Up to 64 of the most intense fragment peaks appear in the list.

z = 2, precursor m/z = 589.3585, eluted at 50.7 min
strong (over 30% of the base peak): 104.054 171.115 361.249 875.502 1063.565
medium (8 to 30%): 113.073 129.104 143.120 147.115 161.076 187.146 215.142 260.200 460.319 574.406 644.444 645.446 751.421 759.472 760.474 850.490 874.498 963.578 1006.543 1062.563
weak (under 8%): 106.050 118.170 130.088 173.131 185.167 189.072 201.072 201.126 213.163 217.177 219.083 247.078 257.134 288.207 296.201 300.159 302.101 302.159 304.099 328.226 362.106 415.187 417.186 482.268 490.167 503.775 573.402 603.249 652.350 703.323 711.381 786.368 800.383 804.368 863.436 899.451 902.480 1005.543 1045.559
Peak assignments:
- y5+, 652.350
- y6+, 751.421
- y7+, 850.490
- y8+, 963.578
- b2+, 215.142
- b3+, 328.226
- a2+, 187.146
Match: TLIVVTQTFR (strong, 90%)
Elemental formula: C54H92N14O15 | Calculated monoisotopic mass: 1176.6867 Da | Backbone bonds with an ion: 4 of 9 | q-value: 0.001 | Observed mass: 1176.702 Da | Order not shown by the fragments: T1-L2, T6-R10
Further peaks fit a co-eluting peptide: IGMDDAIVTIK, charge 2, m/z 588.33; its peaks: y1+ 147.115, b2+ 171.115, y2+ 260.200, b3+ 302.159, y3+ 361.249, b4+ 417.186, y4+ 460.319, y5+ 573.402, b6+ 603.249, y6+ 644.444, y7+ 759.472, y8+ 874.498, y9+ 1005.543, y10+ 1062.563

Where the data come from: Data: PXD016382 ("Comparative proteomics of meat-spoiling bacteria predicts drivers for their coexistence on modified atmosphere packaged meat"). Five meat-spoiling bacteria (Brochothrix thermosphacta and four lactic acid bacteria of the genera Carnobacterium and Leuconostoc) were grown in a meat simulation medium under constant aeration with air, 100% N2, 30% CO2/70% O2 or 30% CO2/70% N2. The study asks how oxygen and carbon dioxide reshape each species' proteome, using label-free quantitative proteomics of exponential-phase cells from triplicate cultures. Proteolysis was carried out with trypsin. The fragmentation method was HCD, and the measurements were made on Q Exactive HF-X.